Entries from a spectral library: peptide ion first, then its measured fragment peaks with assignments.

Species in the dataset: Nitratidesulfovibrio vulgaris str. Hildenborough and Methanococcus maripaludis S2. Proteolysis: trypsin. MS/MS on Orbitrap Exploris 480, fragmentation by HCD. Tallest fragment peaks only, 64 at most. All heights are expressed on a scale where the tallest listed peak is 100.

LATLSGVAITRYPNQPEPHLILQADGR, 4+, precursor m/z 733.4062
120.0812:25
129.1027:24
136.0761:31 imm Y
157.1341:44 a2
175.1197:27 y1
185.1291:47 b2
187.1449:36 int TL-CO
215.1398:15 int TL
232.1414:47 y2
235.1200:13 int PH
268.1668:26 b3-H2O
283.1453:12
286.1773:35 b3
353.2573:12
369.1894:16
484.2164:21
560.3223:61 y10 2+
571.3624:11
656.2645:24
659.3505:23 y6
673.3652:20 y12 2+
703.8189:17
717.3932:14
724.3344:38
724.8295:65
728.0434:25
729.3576:33
729.6080:32
740.0637:11 y19 3+
762.8816:13
763.7442:40 y20 3+
772.4332:30 y7
788.4301:12
797.4491:25
798.4096:11
809.4140:19
810.4185:36
815.7791:48 y22 3+
842.9617:13 y15 2+
844.7911:100 y23 3+
871.9377:11
882.4866:25 y24 3+
885.5312:25 y8
889.4802:14
900.5116:12
906.4191:12
907.4137:17
916.1660:29 y25 3+
928.4964:17
940.1838:16
940.5054:13
982.4644:21
1001.5432:17
1053.0520:11 y18 2+
1084.5935:13
1097.4904:19
1110.0997:12
1119.6360:30 y10
1145.1202:19 y20 2+
1146.1018:11
1155.5234:12
1171.6500:12
1266.6858:12 y23 2+
1309.5745:14
Confidence: 0.99

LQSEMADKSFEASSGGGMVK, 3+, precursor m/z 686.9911
101.0488:3
102.0551:4 imm E
104.0531:5 imm M
120.0811:8 imm F
129.1027:17 y1-H2O
130.0869:5 y1-NH3
131.1183:37
147.1132:14 y1
208.0975:5
214.1308:3
214.1556:4 a2
217.0826:9 int SE
225.1243:21 b2-NH3
226.1208:3
242.1508:43 b2
244.1302:5 int DK
246.1826:7 y2
248.1609:5
318.1128:5 int MAD
329.1824:6 b3
348.1229:8 int SEM
419.1606:4 int SEMA
434.2455:3 y4
459.1583:3
491.2668:6 y5
534.1881:5
548.2905:15 y6
607.3046:6
635.3212:20 y7
642.8178:9 y13 2+
643.2991:12
643.6240:6
662.2856:4
677.8687:4
678.3110:4
697.3283:4
700.3335:9 y14 2+
722.3523:30 y8
735.8512:11 y15 2+
749.3231:7
792.3657:3 y16-H2O 2+
793.3895:32 y9
801.3720:18 y16 2+
865.8938:10 y17 2+
882.4493:3
900.4034:10 y18-H2O 2+
909.4109:100 y18 2+
922.4341:20 y10
956.4187:3
964.4269:3 y19-H2O 2+
964.9275:19 y19-NH3 2+
973.4356:6 y19 2+
1010.4832:3
1011.4936:9
1025.4197:5
1069.5029:17 y11
1096.4553:4
1124.5834:5
1125.5725:4
1138.5293:4 y12-H2O
1156.5363:30 y12
1158.5737:5
1284.6279:5 y13
1399.6450:6
Confidence: 0.99

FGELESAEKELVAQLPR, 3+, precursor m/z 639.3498
102.0555:13 imm E
104.0533:15
120.0812:100 imm F
129.1027:27
136.0762:14
143.1190:6
159.0927:15
175.1197:10 y1
177.1028:12 a2
187.0718:8 int GE
189.0875:9 int ES-CO
201.1233:7
205.0983:31 b2
215.1399:8 int EL-CO
217.0832:6 int ES
219.1496:7
229.1212:6
243.1342:9 int EL
246.0910:10
247.1463:5
255.1463:5 y2-NH3
272.1728:13 y2
300.1554:9 int GEL
315.1154:5
333.1246:9
334.1409:31 b3
385.2571:15 y3
447.2234:7 b4
475.2923:9
513.3176:21 y4
527.3282:9 y9 2+
560.7641:6 b10 2+
584.3542:64 y5
588.3766:13
603.3134:7
659.3559:10
670.8824:23 y12 2+
683.4235:41 y6
701.4612:17
708.4108:6
726.3971:11 y13-H2O 2+
735.4039:28 y13 2+
746.4255:14
772.4362:8
773.4385:16
779.4526:10
791.9460:35 y14 2+
796.5087:23 y7
814.5522:16
843.4736:10
844.4763:16
847.4645:6 y15-H2O 2+
856.4677:19 y15 2+
859.4669:6
875.9764:6 y16-H2O 2+
884.9811:50 y16 2+
925.5500:29 y8
1030.5593:13
1032.6215:15
1053.6394:12 y9
1120.5142:13 b10
1146.6522:6
1182.6854:7 y10
1233.6052:6 b11
Confidence: 0.99

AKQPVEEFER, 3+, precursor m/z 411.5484
101.0721:9 imm Q
102.0551:40 imm E
104.0535:19
110.0715:27
113.0715:15
120.0812:40 imm F
129.1026:99
130.0867:12
131.0820:16
136.0765:20
147.1127:28
157.1343:31
159.0775:9
169.1347:16
175.1194:51 y1
185.1284:19
186.0886:10
190.6192:16
199.1097:9
199.1327:11
199.1819:11
200.1401:45 b2
209.0934:11
217.1371:9
226.1202:10 y3 2+
227.1033:27
227.1772:9
228.1358:9
248.6662:81
249.1241:14
283.1425:9
287.1361:11 y2-NH3
288.2058:15
298.1406:9
304.1620:30 y2
310.1882:11 b3-H2O
319.1990:19
328.1991:31 b3
343.2356:11
344.2368:12
382.2050:20
402.7149:13
408.2271:12 b4-NH3
425.2473:31 b4
432.2582:25
451.2313:79 y3
508.2491:14 y8-H2O 2+
524.3177:18 b5
562.2573:18 y4-H2O
576.3255:10
580.2720:82 y4
594.3293:13
632.3698:10
633.3766:18
634.3625:17
636.3513:12
638.3516:65
663.3179:19
673.2952:11
691.3043:46 y5-H2O
693.3710:34
709.3257:100 y5
710.3095:36
905.4423:10 y7
Confidence: 0.99

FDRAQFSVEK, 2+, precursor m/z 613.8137
102.0555:17 imm E
110.0714:6
120.0813:35 imm F
129.1028:100 y1-H2O
130.0868:31 y1-NH3
136.0760:7
147.1134:57 y1
175.1200:7
201.0885:5
240.1354:14
258.1461:47 y2-H2O
276.1558:38 y2
300.1577:7
375.2262:10 y3
378.2132:8
412.7080:5
417.2606:5
417.6997:9 b7-H2O 2+
426.7058:14 b7 2+
462.2546:15 y4
463.2140:5
482.7666:29 y8 2+
546.3005:8
564.9850:9
565.3158:6
585.3859:9
587.2754:5
590.3059:6 a5
596.3017:4
604.8090:23 precursor-H2O 2+
607.6656:7
607.9960:6
609.3278:7 y5
618.3034:17 b5
633.3482:9
636.3743:12
675.3450:14
682.8871:6
683.3774:4
687.3267:5
718.8752:5
719.3746:5 y6-H2O
737.3799:13 y6
747.4074:8
755.4171:24
765.3727:19 b6
782.9243:38
803.4440:7
808.4266:6 y7
818.4145:4
824.4112:9 a7
834.3945:19 b7-H2O
852.4033:53 b7
886.4639:4
890.4721:18
923.4778:63 a8
933.4611:6 b8-H2O
951.4734:76 b8
1003.5562:14
1052.5206:25 a9
1080.5159:74 b9
1097.5514:5
1098.5293:11
1102.6342:5
Confidence: 0.99